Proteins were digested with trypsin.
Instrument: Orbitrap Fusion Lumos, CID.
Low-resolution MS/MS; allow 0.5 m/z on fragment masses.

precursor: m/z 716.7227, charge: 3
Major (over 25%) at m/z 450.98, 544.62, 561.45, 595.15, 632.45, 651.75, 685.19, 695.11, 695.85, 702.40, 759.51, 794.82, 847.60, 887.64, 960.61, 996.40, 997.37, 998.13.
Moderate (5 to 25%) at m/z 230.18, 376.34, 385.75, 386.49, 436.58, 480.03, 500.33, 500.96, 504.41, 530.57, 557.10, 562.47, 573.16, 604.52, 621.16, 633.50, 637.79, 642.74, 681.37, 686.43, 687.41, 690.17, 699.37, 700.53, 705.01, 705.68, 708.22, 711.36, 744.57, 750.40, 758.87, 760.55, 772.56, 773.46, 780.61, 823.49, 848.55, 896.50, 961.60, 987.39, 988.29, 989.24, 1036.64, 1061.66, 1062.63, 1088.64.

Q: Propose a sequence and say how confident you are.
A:
- (+229.16)-LEYHQVIQQM(+15.99)EQK(+229.16), probability 0.99

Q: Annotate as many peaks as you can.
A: [(376.34, "y1"), (450.98, "b5++"), (500.33, "b6++"), (504.41, "y2"), (557.10, "b7++"), (621.16, "b8++"), (685.19, "b9++"), (758.87, "b10++"), (772.56, "b4"), (780.61, "y4"), (1036.64, "y6")]

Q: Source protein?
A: Nucleobindin-2 (NUCB2, P80303), residues 387 to 399.

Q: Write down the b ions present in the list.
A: b4, b5, b6, b7, b8, b9 and b10.